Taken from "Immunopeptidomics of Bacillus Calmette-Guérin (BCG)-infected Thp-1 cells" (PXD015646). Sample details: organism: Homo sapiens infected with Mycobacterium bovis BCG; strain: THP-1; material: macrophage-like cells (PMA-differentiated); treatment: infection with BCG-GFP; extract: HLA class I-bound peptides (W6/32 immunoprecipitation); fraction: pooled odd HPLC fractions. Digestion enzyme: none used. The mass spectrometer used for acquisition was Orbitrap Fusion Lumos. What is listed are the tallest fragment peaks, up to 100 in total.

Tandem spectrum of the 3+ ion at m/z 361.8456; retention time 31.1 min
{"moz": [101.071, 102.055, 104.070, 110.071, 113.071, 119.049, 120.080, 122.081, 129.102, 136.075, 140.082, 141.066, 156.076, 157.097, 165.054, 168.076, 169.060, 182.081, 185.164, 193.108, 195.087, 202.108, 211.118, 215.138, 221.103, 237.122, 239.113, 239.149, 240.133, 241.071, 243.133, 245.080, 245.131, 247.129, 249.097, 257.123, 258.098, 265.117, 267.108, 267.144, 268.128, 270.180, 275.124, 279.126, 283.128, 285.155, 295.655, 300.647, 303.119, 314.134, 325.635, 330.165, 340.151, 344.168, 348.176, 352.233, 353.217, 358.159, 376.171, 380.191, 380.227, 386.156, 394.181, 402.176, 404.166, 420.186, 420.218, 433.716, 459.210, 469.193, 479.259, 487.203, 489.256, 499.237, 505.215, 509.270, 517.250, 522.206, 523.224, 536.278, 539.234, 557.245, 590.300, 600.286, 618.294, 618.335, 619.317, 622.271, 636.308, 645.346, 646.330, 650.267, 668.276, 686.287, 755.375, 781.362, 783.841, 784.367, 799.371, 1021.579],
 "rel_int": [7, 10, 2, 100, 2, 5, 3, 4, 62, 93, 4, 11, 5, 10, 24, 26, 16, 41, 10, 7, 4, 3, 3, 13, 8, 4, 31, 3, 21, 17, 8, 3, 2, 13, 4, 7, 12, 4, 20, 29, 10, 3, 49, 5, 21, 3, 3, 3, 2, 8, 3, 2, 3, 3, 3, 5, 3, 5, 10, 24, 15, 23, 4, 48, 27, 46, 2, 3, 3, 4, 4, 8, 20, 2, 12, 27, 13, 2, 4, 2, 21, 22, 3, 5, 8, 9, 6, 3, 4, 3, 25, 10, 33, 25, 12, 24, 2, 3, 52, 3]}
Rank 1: QGVLEHHTY
Est. probability: 0.99
Also possible: none
Modified residues: none | Theoretical neutral mass: 1082.5145 Da | Precursor mass error: +0.4 ppm | Explained intensity: 77% | Cleavages seen: 6 of 8 | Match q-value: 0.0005 | Protein match: GPI-anchor transamidase component GPAA1 (GPAA1, O43292) | Position in protein: 587-595 | Observed mass: 1082.515 Da
Assigned peaks: y1 (182.081); y2 (283.128); y3 (420.186); y4 (557.245); y4^2+ (279.126); y5 (686.287); y6 (799.371); b3 (285.155); y2-H2O (265.117); y3-H2O (402.176); y4-H2O (539.234); y5-H2O (668.276); y6-H2O (781.362); b2-H2O (168.076); b2-NH3 (169.060); b3-H2O (267.144); b3-NH3 (268.128); b4-H2O (380.227); b5-H2O (509.270); b6-H2O (646.330); b7-NH3 (784.367); a1 (101.071); internal-GV-CO (129.102); internal-GV (157.097); internal-HT-CO (211.118); internal-LE-CO (215.138); internal-HT-H2O (221.103); internal-HT (239.113); internal-LE (243.133); internal-HH-CO (247.129); internal-EH-H2O (249.097); internal-EH (267.108); internal-GVL (270.180); internal-HH (275.124); internal-HHT-H2O (358.159); internal-HHT (376.171); internal-LEH (380.191); internal-EHH-H2O (386.156); internal-EHH (404.166); internal-VLEH (479.259); internal-EHHT (505.215); internal-LEHH (517.250); imm E (102.055); imm H (110.071); imm Y (136.075)